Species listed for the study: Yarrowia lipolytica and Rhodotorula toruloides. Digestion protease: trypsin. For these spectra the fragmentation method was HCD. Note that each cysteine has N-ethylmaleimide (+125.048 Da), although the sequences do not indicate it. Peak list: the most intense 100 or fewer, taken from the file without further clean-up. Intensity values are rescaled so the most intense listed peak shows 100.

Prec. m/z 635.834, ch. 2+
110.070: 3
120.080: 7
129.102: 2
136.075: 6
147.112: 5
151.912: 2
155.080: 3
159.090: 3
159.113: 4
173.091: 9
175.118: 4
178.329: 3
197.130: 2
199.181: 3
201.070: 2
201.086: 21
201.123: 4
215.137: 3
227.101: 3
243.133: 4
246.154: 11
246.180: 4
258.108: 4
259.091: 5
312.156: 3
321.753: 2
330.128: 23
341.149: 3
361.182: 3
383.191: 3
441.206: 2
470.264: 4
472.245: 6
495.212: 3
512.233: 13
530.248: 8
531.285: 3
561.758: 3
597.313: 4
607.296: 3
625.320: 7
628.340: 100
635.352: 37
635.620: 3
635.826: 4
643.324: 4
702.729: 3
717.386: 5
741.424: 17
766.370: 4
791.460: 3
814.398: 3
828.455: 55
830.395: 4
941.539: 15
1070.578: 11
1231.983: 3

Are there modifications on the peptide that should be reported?
No modification to report.

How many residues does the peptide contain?
It contains 12 residues.

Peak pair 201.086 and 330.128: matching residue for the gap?
Observed difference: 129.042. Matching residue: glutamate (E). Residue mass: 129.043.

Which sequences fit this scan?
AEELSLPGLDAR, 99%

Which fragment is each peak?
y6 at 628.340, y8 at 828.455, b3 at 330.128, b2 at 201.086, y7 at 741.424, y9 at 941.539, b5-H2O at 512.233, y10 at 1070.578, y2 at 246.154, a2 at 173.091, b5 at 530.248, b6-H2O at 625.320, int. EE at 259.091, b6 at 643.324, int. LS at 201.123, y1 at 175.118, int. EL at 243.133, int. EL-CO at 215.137, y3 at 361.182, int. PG at 155.080, int. PGLD at 383.191, y5 at 531.285

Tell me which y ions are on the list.
y1, y2, y3, y5, y6, y7, y8, y9 and y10.

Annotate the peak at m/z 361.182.
The ion y3 gives the peak at m/z 361.182; it corresponds to the last 3 residues (DAR), charge 1+.

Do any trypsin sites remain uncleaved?
No, none.

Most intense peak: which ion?
At m/z 628.340: y6, corresponding to the last 6 residues (PGLDAR), charge 1+.